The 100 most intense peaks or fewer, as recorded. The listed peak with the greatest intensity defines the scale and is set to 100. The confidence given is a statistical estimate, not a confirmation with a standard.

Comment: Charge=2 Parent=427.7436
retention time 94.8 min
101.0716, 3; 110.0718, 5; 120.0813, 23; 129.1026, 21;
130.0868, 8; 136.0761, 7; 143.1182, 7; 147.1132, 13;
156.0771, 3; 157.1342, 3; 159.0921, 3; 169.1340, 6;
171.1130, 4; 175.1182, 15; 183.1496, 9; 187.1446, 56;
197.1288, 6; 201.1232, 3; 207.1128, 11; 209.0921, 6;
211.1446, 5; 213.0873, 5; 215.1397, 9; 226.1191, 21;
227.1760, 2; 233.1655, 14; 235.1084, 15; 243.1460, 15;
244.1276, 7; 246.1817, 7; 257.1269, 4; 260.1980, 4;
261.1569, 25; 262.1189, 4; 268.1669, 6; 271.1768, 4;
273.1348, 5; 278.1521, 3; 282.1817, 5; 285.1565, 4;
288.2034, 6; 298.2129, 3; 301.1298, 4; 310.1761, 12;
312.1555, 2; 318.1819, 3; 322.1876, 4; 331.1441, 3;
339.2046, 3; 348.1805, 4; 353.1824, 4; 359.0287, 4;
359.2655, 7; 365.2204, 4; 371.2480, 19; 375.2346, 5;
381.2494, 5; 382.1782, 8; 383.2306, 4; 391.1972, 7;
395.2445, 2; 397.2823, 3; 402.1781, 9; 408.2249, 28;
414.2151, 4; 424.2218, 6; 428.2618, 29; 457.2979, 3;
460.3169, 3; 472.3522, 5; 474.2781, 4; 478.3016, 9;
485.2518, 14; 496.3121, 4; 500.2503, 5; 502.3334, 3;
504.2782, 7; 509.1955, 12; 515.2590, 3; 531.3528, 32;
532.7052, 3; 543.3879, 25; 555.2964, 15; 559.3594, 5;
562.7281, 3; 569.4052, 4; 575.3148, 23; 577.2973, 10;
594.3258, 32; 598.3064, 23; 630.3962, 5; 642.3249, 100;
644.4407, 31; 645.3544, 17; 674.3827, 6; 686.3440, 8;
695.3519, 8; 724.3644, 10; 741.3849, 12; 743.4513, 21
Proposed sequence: LFLGYNK, 0.85 or IFGINKY, 0.10
The fragments do not clearly separate these candidates.
Modifications: none
Elemental formula: C42H63N9O10
Calculated monoisotopic mass: 853.4698 Da
Mass error: +3.3 ppm
Bonds covered: 5 of 6
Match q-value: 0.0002
Protein: Leucine-rich repeat-containing protein 9 (LRRC9, Q6ZRR7)
Protein positions: 1299-1305
Species: Homo sapiens
Observed mass: 853.473 Da
Fragment ions (top candidate): 147.1132 = y1 +K, 424.2218 = y3 +YN, 741.3849 = y6 +FLG, 261.1569 = b2 +LF, 594.3258 = b5 +LGY, 129.1026 = y1-H2O, 130.0868 = y1-NH3, 244.1276 = y2-NH3, 577.2973 = y5-NH3, 724.3644 = y6-NH3, 243.1460 = b2-H2O, 233.1655 = a2, 120.0813 = imm(F), 136.0761 = imm(Y)

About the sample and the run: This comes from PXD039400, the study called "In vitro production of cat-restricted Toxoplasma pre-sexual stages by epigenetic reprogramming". The study covers Homo sapiens and Toxoplasma gondii RH. The sample: strain: RH AP2XII-1 mAID / AP2XI-2 mAID; material: infected human foreskin fibroblast cells; genotype: AP2XII-1 and AP2XI-2 conditional double knockdown (auxin-inducible degron); treatment: indole-3-acetic acid (AP2 depletion); time: 48 h; medium: DMEM with 10% fetal bovine serum. Enzymatic digestion was performed using trypsin. Instrument for these spectra: Q Exactive HF.